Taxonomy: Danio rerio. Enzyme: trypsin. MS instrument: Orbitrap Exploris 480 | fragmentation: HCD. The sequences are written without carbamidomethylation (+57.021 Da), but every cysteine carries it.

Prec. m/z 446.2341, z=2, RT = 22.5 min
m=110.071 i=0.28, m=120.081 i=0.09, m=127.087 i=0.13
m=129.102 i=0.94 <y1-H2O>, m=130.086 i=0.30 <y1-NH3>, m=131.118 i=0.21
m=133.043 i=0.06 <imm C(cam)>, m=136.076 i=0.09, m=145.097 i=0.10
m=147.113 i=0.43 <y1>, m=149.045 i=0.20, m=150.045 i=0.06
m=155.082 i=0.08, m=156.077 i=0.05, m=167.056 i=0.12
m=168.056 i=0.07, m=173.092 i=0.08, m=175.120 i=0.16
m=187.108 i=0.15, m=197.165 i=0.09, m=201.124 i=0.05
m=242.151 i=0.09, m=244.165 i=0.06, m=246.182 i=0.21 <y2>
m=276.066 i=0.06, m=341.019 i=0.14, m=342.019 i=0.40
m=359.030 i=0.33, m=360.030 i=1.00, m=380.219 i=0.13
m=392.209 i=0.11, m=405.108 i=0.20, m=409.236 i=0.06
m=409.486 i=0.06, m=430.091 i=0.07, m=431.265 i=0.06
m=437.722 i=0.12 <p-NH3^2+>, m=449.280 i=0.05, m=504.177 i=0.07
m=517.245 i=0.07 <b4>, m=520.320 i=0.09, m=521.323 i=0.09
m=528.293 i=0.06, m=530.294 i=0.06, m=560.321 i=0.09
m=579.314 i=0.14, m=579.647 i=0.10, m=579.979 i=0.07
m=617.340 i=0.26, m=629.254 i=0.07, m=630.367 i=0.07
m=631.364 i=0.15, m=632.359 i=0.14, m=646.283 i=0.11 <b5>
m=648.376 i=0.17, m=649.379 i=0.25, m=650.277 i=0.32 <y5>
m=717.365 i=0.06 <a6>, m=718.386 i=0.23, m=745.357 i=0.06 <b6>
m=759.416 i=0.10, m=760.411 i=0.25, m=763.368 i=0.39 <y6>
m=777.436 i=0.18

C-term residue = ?
Lysine (K).

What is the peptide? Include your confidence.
{"KICDEVK": 0.98}

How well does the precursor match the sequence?
That is an error of +0.6 ppm, since the calculated m/z is 446.2339.

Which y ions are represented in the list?
y1, y2, y5 and y6.

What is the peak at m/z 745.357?
The peak at m/z 745.357 is the ion b6, which here means the first 6 residues (KICDEV), charge 1+.

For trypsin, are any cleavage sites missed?
The chain stayed uncut after K1, which makes 1.